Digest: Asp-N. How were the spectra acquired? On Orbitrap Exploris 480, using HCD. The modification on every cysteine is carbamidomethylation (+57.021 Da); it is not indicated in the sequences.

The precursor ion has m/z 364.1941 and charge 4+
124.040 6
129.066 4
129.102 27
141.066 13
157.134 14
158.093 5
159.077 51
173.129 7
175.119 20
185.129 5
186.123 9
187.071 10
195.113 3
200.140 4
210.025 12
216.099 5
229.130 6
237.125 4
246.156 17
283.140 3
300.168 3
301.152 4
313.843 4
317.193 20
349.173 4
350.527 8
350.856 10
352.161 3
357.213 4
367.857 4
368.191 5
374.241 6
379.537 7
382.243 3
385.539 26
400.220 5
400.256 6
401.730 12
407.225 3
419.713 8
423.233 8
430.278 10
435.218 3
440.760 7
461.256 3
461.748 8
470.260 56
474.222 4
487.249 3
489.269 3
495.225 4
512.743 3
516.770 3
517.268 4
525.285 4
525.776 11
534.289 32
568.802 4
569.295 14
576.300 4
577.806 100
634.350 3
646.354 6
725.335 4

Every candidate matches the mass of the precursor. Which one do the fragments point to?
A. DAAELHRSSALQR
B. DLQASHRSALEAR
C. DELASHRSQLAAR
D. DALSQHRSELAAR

Result: D, DALSQHRSELAAR. b and y ions matched in the spectrum: 5 for A, 6 for B, 6 for C and 15 for D.

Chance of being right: 99%
Explained peaks:
577.81,y10^2
470.26,y8^2
159.08,a2
534.29,y9^2
385.54,y10^3
317.19,y3
175.12,y1
246.16,y2
157.13,internal AL-CO
401.73,y7^2
525.78,y9-NH3^2
187.07,b2
430.28,y4
423.23,y11^3
461.75,y8-NH3^2
646.35,y6
229.13,y2-NH3
216.10,internal SQ
158.09,y1-NH3
400.22,internal ALSQ
185.13,internal AL
525.29,y9-H2O^2
568.80,y10-H2O^2
313.84,y8^3
461.26,y8-H2O^2
300.17,y3-NH3
634.35,y11^2
512.74,b9^2